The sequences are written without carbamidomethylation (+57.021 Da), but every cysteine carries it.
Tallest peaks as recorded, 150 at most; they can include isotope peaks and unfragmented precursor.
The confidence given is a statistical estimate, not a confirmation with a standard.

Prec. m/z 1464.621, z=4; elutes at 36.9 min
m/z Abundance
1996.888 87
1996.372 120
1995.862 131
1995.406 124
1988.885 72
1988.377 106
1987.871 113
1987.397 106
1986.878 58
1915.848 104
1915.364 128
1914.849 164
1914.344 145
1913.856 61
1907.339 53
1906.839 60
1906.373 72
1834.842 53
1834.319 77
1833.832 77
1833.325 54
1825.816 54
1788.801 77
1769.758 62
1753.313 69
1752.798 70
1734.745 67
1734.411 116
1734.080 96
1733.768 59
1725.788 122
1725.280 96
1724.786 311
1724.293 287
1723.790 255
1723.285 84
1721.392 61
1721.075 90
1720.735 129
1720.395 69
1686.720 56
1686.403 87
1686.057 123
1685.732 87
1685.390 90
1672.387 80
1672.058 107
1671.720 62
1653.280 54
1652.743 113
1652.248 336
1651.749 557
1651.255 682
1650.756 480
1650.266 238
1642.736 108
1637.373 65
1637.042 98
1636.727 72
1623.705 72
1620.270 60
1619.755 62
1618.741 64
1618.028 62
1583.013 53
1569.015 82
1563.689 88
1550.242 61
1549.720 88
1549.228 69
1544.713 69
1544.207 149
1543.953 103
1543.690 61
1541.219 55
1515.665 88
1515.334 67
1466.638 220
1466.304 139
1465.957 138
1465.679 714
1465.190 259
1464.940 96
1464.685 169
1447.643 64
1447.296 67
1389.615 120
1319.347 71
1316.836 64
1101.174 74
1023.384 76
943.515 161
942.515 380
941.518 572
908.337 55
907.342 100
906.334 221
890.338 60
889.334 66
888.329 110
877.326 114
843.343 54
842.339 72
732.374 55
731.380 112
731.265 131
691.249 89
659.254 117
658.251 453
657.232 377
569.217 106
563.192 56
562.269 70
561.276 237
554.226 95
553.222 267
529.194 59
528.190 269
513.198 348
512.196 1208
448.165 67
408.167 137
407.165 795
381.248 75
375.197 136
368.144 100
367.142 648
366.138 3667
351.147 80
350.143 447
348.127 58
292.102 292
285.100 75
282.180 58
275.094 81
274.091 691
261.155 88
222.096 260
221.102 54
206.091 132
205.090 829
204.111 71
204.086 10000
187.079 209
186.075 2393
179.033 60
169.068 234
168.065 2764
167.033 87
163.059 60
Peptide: unidentified
Neutral mass: 5854.455 Da

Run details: The proteins had been digested by trypsin. Note that fragmentation was by HCD.